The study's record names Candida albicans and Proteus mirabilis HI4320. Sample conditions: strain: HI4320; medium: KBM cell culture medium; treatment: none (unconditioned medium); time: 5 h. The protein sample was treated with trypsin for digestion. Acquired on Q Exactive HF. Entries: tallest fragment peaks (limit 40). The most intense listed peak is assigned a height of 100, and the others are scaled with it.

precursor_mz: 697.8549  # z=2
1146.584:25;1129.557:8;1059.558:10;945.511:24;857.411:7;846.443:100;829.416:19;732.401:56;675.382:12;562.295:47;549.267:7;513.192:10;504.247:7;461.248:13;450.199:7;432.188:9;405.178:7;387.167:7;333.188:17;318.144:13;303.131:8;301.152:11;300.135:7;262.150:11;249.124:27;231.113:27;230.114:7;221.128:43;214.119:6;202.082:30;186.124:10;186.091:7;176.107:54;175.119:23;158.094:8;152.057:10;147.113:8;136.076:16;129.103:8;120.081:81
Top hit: FTSNVNGLTQASR
P(correct): 99%
Not ruled out: none
Mass error: +0.2 ppm | Backbone bonds with an ion: 11 of 12 | Precursor neutral mass: 1393.695 Da | Residues the ladder does not order: F1-T2
Peaks accounted for: 846.443: y_8+, 120.081: immonium F, 732.401: y_7+, 562.295: y_5+, 221.128: a_2+, 202.082: int(SN), 249.124: b_2+, 231.113: b_2-H2O+, 1146.584: y_11+, 945.511: y_9+, 175.119: y_1+, 829.416: y_8-NH3+, 333.188: y_3+, 318.144: b_3-H2O+, 461.248: y_4+, 675.382: y_6+, 262.150: y_2+, 301.152: int(SNV), 1059.558: y_10+, 186.124: int(NV-CO), 432.188: b_4-H2O+, 303.131: int(TSN), 1129.557: y_11-NH3+, 158.094: y_1-NH3+, 230.114: int(TQ), 450.199: b_4+, 549.267: b_5+, 214.119: int(NV)